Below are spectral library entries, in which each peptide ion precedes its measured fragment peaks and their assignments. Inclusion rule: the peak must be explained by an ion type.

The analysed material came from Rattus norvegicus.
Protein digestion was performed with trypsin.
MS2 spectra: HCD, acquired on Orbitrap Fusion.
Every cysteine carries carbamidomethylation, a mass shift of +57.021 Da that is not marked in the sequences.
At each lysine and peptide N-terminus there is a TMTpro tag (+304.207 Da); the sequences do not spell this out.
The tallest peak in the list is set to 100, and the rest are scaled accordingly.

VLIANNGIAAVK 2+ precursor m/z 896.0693
242.150	2	GIA internal
305.214	35	cleaved tag
357.152	2	ANNG internal
376.288	46	a1
404.283	100	b1
451.320	67	y1
489.372	7	a2
517.367	79	b2
550.388	26	y2
602.456	6	a3
621.425	18	y3
630.451	40	b3
692.463	26	y4
701.488	16	b4
815.530	6	b5
862.567	6	y6
929.574	8	b6
976.608	3	y7
986.594	15	b7
1071.683	3	a8
1082.653	2	b8-NH3
1090.652	2	y8
1099.680	8	b8
1161.687	3	y9
1170.715	5	b9
1241.747	2	b10
1274.774	3	y10
Posterior probability: 99%

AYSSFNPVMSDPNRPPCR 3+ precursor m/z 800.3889
120.081	29	imm(F)
136.076	11	imm(Y)
169.134	21	PV-CO internal
175.119	37	y1
197.128	12	PV internal
212.103	10	NP internal
235.108	6	SF internal
262.118	9	FN internal
305.214	20	cleaved tag
311.171	6	NPV internal
348.256	13	a1
368.204	39	PNR internal
376.251	34	b1
432.203	6	y3
448.729	95	y7++
512.229	13	y4-NH3
529.255	100	y4
530.227	11	PVMSD internal
539.315	18	b2
608.336	7	b3-H2O
626.346	16	b3
668.329	6	y5-NH3
695.369	23	b4-H2O
713.378	28	b4
782.372	12	y6-NH3
832.448	8	a5
842.435	10	b5-H2O
860.447	14	b5
879.425	79	y7-NH3
896.451	64	y7
974.489	42	b6
1212.522	6	y10-NH3
1408.639	8	y12-NH3
Posterior probability: 99%

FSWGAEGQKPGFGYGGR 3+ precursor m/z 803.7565
120.081	11	imm(F)
136.076	8	imm(Y)
158.092	14	y1-NH3
175.119	31	y1
305.214	69	cleaved tag
424.287	23	a1
452.282	35	b1
509.247	19	y5
539.315	26	b2
697.398	11	a3
713.336	11	y7
725.394	9	b3
782.415	10	b4
793.361	10	y8-NH3
810.389	100	y8
853.454	9	b5
982.494	9	b6
1427.770	13	y11
1684.875	11	y14
Posterior probability: 99%